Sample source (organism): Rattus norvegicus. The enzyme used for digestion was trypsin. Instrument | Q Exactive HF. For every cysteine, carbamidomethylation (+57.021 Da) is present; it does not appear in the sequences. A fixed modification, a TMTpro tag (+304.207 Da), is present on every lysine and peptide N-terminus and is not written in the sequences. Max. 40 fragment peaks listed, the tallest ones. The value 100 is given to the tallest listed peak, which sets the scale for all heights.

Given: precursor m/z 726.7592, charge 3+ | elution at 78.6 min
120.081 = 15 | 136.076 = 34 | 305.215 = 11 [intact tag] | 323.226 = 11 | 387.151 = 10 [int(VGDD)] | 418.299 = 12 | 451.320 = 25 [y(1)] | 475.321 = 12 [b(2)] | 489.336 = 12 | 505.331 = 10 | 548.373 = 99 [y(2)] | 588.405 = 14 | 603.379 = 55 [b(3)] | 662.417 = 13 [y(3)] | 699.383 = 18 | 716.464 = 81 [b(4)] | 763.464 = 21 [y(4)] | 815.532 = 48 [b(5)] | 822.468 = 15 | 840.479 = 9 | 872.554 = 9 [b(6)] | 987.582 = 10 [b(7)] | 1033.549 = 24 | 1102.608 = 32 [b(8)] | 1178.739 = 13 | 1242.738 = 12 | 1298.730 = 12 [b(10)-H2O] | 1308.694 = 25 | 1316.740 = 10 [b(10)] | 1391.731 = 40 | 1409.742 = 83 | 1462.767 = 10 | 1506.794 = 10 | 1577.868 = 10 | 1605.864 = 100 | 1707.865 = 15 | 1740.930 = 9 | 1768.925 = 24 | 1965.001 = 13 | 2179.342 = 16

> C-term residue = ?
Lysine, written K.

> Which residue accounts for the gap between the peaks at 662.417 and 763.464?
Between the peaks lies a gap of 101.047, matching threonine (T), for which the residue mass is 101.048.

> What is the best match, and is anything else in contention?
GIQIVGDDLTVTNPK
Assignment confidence: 0.99

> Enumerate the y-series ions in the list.
y1, y2, y3 and y4.

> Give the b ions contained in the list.
b2, b3, b4, b5, b6, b7, b8 and b10.